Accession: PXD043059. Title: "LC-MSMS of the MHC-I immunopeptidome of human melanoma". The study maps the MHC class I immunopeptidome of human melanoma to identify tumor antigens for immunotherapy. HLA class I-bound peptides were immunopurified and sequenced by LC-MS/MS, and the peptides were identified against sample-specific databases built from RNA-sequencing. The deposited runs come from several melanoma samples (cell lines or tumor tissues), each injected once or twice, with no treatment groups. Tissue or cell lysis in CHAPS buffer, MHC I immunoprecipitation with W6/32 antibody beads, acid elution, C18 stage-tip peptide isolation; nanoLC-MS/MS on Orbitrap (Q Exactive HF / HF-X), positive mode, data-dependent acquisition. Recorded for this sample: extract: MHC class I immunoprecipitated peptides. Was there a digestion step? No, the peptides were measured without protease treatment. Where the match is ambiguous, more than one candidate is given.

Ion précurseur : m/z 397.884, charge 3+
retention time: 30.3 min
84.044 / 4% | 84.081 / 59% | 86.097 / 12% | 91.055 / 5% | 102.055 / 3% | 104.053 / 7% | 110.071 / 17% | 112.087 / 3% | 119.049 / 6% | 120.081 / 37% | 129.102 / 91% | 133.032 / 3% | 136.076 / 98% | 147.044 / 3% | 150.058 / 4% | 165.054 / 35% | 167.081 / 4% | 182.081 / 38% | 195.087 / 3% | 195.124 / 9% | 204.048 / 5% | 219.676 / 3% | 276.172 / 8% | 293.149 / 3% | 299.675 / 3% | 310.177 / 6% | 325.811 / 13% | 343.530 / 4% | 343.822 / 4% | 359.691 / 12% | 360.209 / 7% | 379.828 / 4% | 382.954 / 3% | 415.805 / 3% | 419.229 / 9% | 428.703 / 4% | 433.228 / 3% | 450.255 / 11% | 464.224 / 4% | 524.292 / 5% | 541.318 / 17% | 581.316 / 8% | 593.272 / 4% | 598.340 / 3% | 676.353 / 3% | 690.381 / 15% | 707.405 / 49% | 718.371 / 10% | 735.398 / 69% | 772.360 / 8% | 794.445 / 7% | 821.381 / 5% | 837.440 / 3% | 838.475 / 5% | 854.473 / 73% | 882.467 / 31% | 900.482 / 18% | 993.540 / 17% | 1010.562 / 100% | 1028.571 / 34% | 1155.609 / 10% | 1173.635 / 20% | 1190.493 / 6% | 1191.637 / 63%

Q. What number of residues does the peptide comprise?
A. 9 amino acid residues.

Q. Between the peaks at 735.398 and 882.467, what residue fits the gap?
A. The residue mass of phenylalanine (F) is 147.068, which matches the gap of 147.069.

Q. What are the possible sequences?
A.
  RLRDGHFKY [very strong]

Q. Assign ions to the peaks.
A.
84.081 Imm-K-NH3
86.097 Imm-L/I
110.071 Imm-H
112.087 Imm-R-NH3
120.081 Imm-F
136.076 Imm-Y
182.081 y1
195.087 internal GH
276.172 internal FK
293.149 y2-NH3
299.675 b5^2
310.177 y2
359.691 b6-NH3^2
433.228 b7-NH3^2
524.292 b4-NH3
541.318 b4
581.316 b5-NH3
598.340 b5
707.405 a6
718.371 b6-NH3
735.398 b6
854.473 a7
882.467 b7
993.540 b8-NH3
1010.562 b8
1191.637 precursor

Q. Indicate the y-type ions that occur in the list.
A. y1 and y2.

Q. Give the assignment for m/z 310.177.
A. The identity of the m/z 310.177 peak is y2: the last 2 residues (KY), charge 1+.

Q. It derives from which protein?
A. Transcriptional adapter 1 (TADA1, Q96BN2), residues 198 to 206.